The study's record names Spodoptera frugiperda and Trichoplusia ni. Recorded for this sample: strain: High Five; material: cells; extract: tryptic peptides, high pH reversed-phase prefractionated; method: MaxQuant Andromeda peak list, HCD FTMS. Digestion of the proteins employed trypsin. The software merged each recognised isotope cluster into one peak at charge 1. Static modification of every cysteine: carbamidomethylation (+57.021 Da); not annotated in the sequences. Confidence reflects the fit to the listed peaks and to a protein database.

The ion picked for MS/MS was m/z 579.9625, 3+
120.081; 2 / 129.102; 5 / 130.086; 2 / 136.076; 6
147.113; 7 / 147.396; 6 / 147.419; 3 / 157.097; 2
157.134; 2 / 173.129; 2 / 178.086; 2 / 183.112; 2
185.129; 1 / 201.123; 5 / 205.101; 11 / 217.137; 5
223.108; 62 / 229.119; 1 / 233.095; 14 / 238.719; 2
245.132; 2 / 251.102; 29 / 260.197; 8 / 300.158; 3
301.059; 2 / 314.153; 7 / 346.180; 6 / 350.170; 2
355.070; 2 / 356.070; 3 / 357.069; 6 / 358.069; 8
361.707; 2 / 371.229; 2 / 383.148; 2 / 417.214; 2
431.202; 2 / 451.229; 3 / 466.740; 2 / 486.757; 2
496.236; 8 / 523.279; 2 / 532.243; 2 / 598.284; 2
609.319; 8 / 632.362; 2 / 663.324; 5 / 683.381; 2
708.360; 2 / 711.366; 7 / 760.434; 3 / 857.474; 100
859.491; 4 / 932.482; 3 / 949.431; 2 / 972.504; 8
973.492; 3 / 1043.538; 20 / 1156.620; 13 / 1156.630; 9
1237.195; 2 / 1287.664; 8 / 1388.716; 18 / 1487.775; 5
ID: SYVTMLADPGAKDEIK [0.99]
Share of listed intensity explained: 73%
Bonds covered: 10 of 15
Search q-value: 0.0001
Precursor neutral mass: 1736.866 Da
Order taken from the database: S1-Y2, P9-A11, K12-E14
Fragment assignments:
y1-18	129.102
y1-17	130.086
Imm-Y	136.076
y1	147.113
internal-LA-28	157.134
internal-VT-28	173.129
internal-VT-18	183.112
internal-LA	185.129
internal-VT	201.123
internal-ML-28	217.137
a2	223.108
b2-18	233.095
internal-ML	245.132
b2	251.102
y2	260.197
internal-LAD	300.158
internal-TML	346.180
b3	350.170
y3-18	371.229
internal-TMLA	417.214
y9(2+)	486.757
internal-PGAKDE	598.284
y5	632.362
y8	857.474
y9	972.504
y10	1043.538
y11	1156.620
y12	1287.664
y13	1388.716
y14	1487.775